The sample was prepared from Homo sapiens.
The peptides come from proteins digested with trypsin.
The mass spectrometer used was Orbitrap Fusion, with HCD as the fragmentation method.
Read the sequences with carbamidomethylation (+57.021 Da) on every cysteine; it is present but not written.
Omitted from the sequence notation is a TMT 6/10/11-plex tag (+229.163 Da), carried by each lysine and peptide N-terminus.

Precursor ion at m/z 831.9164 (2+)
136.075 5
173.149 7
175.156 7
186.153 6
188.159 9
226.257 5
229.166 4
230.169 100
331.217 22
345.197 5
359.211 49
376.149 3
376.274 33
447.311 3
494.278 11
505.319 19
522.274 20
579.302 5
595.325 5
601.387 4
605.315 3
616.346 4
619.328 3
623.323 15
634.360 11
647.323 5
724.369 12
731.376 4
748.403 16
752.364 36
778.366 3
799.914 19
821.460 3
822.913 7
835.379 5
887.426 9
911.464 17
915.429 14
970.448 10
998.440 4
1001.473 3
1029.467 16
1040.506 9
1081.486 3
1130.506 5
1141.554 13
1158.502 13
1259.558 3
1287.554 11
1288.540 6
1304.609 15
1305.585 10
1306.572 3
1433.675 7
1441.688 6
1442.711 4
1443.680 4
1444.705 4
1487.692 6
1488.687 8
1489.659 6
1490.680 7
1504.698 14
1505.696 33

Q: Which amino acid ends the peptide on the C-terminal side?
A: The residue is lysine (K).

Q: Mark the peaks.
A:
immonium Y: 136.075
cleaved tag: 230.169
a1+: 331.217
b1+: 359.211
y1+: 376.274
a2+: 494.278
y2+: 505.319
b2+: 522.274
a3+: 595.325
b3-H2O+: 605.315
y3-H2O+: 616.346
b3+: 623.323
y3+: 634.360
a4+: 724.369
y4-NH3+: 731.376
y4+: 748.403
b4+: 752.364
prec-H2O++: 822.913
a5+: 887.426
y5+: 911.464
b5+: 915.429
a6+: 1001.473
b6+: 1029.467
y6+: 1040.506
y7+: 1141.554
b7+: 1158.502
a8+: 1259.558
b8+: 1287.554
y8+: 1304.609

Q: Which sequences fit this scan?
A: EYTEYNEEK, probability 0.99